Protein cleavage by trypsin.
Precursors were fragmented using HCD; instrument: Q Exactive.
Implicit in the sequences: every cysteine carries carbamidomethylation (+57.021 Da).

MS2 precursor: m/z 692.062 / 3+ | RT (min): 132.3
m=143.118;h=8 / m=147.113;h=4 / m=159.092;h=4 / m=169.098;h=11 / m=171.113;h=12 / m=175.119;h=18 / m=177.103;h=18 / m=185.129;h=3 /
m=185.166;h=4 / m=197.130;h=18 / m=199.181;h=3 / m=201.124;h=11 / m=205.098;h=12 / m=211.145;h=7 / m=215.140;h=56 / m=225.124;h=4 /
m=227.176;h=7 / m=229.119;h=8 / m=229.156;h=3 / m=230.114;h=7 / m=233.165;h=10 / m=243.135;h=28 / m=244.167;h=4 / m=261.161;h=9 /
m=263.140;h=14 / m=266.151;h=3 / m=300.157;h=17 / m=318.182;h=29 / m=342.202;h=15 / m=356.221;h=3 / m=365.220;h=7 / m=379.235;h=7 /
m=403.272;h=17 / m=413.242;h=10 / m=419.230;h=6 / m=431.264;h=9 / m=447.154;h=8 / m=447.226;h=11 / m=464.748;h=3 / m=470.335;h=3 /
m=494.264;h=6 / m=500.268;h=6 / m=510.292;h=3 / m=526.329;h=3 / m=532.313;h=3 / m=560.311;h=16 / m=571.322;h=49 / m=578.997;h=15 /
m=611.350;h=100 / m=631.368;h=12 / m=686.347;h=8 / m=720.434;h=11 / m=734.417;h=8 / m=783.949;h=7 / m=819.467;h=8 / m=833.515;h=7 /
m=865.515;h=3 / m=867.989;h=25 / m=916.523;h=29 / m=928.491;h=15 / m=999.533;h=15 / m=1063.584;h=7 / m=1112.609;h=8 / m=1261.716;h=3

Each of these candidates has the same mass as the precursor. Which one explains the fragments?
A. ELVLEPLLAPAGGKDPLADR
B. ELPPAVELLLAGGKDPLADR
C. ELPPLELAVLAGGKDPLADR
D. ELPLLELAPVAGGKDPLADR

Option B, ELPPAVELLLAGGKDPLADR. Matched fragment ions of the b and y series: 10 for A, 14 for B, 12 for C and 10 for D.

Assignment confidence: 99%
Explained peaks:
175.12	y1
571.32	y5
686.35	y6
928.49	y9
464.75	y9++
999.53	y10
500.27	y10++
1112.61	y11
734.42	y14++
783.95	y15++
819.47	y16++
867.99	y17++
579.00	y17+++
916.52	y18++
611.35	y18+++
243.14	b2
225.12	b2-H2O
419.23	b4-H2O
215.14	a2
266.15	int(PPA)
300.16	int(AVE)
342.20	int(VEL)
356.22	int(ELL)
365.22	int(PPAV)
379.24	int(LPPA)
413.24	int(AVEL)
494.26	int(PPAVE)
510.29	int(PAVEL)